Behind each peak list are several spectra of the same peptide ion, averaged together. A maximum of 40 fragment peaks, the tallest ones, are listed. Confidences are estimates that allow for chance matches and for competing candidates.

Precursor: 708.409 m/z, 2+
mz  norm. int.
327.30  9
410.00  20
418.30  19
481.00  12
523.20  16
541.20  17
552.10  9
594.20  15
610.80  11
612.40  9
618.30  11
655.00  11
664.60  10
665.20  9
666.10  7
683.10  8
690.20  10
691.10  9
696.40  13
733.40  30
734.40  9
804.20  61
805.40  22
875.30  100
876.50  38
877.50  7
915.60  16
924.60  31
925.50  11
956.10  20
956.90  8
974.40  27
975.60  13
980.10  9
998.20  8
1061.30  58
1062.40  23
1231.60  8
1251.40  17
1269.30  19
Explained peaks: y4 = 418.30; y6 +SL = 618.30; y7 +D = 733.40; y8 +A = 804.20; y9 +A = 875.30; y10 +V = 974.40; y11 +S = 1061.30; y13 +GL = 1231.60; b6 = 541.20; b7 +A = 612.40; b8 +A = 683.10; b11 +DSL = 998.20; b6-H2O = 523.20; b7-H2O = 594.20; b8-H2O = 665.20; y7 M+1 = 734.40; y10 M+1 = 975.60; y11 M+1 = 1062.40
Interpretation: IAGLSVAADSLSAIK
How sure: 99%
Mods: none
Calculated monoisotopic mass: 1414.8031 Da
Intensity explained: 58%
Cleavages seen: 8 of 14
Protein match: Formate acetyltransferase 1 (pflB, P09373)
Position in protein: 527-541
Taxon: Escherichia coli

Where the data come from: Sample species: Escherichia coli. Fragmentation: CID. Low-resolution MS/MS; allow 0.5 m/z on fragment masses.